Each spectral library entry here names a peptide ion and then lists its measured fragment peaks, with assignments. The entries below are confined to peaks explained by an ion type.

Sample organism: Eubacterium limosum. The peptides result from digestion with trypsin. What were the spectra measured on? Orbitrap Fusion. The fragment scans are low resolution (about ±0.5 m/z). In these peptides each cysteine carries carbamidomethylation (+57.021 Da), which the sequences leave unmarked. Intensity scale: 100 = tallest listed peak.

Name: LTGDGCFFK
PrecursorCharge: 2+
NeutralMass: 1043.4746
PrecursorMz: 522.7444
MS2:
m=187.17;h=12 (a2)
m=215.19;h=22 (b2)
m=294.28;h=3 (y2)
m=387.22;h=6 (b4)
m=441.24;h=2 (y3)
m=466.43;h=12 (y8++)
m=514.00;h=99 (precursor-H2O++)
m=658.36;h=11 (y5)
m=659.33;h=4 (y5 13C)
m=751.38;h=1 (b7)
m=773.40;h=5 (y6)
m=774.41;h=2 (y6 13C)
m=830.43;h=100 (y7)
m=831.36;h=41 (y7 13C)
m=898.40;h=3 (b8)
m=899.41;h=1 (b8 13C)
m=931.49;h=14 (y8)
m=932.43;h=7 (y8 13C)
Est. probability: 0.99